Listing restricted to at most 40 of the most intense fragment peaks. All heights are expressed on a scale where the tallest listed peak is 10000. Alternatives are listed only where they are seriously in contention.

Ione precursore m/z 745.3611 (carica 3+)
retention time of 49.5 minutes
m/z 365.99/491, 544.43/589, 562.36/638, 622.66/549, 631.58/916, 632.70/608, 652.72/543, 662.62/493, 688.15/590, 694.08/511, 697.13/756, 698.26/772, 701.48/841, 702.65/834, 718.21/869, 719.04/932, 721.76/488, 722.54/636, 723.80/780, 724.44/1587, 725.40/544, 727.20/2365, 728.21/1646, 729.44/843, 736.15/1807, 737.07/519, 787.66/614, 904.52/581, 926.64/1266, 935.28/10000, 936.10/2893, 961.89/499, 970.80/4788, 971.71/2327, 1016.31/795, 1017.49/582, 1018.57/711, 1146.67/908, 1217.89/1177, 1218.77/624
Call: M(ox)M(ox)APVVDQIAEENDDIKVGK 99%
PTMs: oxidation on M1 and oxidation on M2; Elemental formula: C93H156N24O35S2; Monoisotopic mass: 2233.0606 Da; Precursor error: +0.4 ppm; Matched intensity: 39%; Precursor neutral mass: 2233.061 Da
Assigned peaks: b5 at 562.36, y14++ at 787.66, b8 at 904.52, y17++ at 935.28, y18++ at 970.80, b18++ at 1016.31, y10 at 1146.67, y11 or b11 at 1217.89

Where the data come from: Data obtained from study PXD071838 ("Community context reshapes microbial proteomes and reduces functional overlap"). Protease for the digest: trypsin. Frag. method: CID. Low-resolution MS/MS; allow 0.5 m/z on fragment masses.